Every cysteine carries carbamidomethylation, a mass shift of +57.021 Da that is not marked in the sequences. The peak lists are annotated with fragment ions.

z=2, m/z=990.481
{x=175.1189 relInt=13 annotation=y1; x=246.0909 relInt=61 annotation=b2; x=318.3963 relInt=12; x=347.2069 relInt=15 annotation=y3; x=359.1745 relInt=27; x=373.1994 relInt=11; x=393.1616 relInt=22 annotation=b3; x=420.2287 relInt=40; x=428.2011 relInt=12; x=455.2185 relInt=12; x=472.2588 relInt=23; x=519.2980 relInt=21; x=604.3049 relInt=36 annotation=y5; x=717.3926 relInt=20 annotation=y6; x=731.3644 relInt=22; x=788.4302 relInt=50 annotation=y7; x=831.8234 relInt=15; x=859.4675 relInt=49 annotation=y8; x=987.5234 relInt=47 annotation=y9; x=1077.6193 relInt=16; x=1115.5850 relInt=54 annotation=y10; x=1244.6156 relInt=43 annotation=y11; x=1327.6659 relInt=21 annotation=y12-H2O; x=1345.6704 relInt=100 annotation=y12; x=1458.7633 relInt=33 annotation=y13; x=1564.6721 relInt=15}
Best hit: MNFELTEQQAAIQETAR 99%
Modified residues: none
Elemental formula: C83H134N24O30S
Backbone bonds with an ion: 13 of 16
Protein match: Acyl-CoA dehydrogenase, C-terminal domain protein (ANACAC_03497, B0MIP2)
Observed mass: 1978.947 Da

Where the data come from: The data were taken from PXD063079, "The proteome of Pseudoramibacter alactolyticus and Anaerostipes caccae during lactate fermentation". Species listed for the study: Anaerostipes caccae and Pseudoramibacter alactolyticus. Conditions of this sample: material: cells; time: mid-exponential phase. Enzymatic digestion was performed using trypsin. Tandem mass spectra were obtained on Q Exactive by means of HCD fragmentation.